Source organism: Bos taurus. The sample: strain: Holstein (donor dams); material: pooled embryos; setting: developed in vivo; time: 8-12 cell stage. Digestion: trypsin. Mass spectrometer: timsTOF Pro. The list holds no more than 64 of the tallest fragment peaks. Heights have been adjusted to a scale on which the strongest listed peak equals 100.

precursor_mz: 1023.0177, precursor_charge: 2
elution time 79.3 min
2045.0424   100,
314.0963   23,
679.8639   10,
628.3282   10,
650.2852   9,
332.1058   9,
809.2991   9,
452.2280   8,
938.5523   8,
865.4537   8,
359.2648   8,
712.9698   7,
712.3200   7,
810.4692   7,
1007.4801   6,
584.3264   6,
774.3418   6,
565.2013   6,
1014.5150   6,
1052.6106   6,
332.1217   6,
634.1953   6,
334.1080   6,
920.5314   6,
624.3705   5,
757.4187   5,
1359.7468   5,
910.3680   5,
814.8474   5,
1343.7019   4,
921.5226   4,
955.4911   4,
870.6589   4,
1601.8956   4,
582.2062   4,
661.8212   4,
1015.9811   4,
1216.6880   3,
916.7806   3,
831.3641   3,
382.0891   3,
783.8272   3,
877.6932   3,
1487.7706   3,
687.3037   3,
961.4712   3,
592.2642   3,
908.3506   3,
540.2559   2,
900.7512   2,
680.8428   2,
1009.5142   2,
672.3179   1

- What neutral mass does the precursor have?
  The m/z less the proton mass (1.00728), all multiplied by 2, is 2044.021 Da.

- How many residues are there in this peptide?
  Its length is 18 residues.

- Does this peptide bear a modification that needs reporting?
  None to report.

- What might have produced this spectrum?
  DESLLESGYIQSVQHVLK (0.99)

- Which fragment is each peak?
  b3-H2O 314.10
b3 332.11
y3 359.26
b5-H2O 540.26
y5 624.37
y12++ 679.86
b6 687.30
b7 774.34
y7 810.47
b8 831.36
y8-H2O 920.53
y8-NH3 921.52
y8 938.55
parent-NH3++ 1014.52
y13 1487.77
parent 2045.04

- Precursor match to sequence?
  The m/z calculates to 1023.0311, so the error is -13.1 ppm.

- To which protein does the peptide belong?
  Mitochondrial genome maintenance exonuclease 1 (MGME1, Q1LZC4), residues 198 to 215.

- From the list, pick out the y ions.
  y3, y5, y7, y8, y12 and y13.